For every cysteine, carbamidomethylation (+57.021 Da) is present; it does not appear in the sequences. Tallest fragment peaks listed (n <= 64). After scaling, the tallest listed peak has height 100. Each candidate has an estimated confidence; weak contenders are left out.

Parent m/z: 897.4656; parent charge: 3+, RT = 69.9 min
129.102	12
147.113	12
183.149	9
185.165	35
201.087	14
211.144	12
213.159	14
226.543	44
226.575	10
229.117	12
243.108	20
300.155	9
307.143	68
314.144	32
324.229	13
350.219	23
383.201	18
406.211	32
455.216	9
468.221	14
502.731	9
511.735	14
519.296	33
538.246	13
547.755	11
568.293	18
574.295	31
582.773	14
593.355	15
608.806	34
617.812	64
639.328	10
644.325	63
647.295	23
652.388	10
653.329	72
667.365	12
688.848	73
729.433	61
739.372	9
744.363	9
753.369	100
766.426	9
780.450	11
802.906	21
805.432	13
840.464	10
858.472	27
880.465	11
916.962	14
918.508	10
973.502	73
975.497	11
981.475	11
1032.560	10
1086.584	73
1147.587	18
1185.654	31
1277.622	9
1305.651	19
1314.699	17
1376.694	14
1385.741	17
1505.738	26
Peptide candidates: {"VIHSRPDINDSAAEVLDEPILVCK": "99%"}
Theoretical neutral mass: 2689.3745 Da; Intensity explained: 79%; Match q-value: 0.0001; Protein: Acyl-CoA hydrolase (Ferpe_0538, H9UAY3); Observed mass: 2689.375 Da
Peak annotations: 129.102 y1-H2O, 147.113 y1, 183.149 int PI-CO, 185.165 a2, 201.087 int AE, 211.144 int PI, 213.159 b2, 229.117 int DI, 300.155 int AEV, 307.143 y2, 324.229 int PIL, 350.219 b3, 406.211 y3, 455.216 int LDEP, 519.296 y4, 574.295 b10++, 593.355 b5, 608.806 b11-H2O++, 617.812 b11++, 644.325 b12-H2O++, 653.329 b12++, 688.848 b13++, 729.433 y6, 744.363 b14-H2O++, 753.369 b14++, 802.906 b15++, 805.432 b7, 840.464 y7-H2O, 858.472 y7, 916.962 b17++, 918.508 b8, 973.502 y8, 981.475 b18++, 1032.560 b9, 1086.584 y9, 1147.587 b10, 1185.654 y10, 1305.651 b12, 1314.699 y11, 1376.694 b13, 1385.741 y12, 1505.738 b14

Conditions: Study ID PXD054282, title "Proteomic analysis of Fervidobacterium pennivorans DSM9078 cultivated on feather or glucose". The origin of the sample is Fervidobacterium pennivorans DSM 9078. Experimental condition: strain: DSM 9078; genome: CP003260. enzyme=trypsin. For these measurements the instrument was Orbitrap Exploris 480.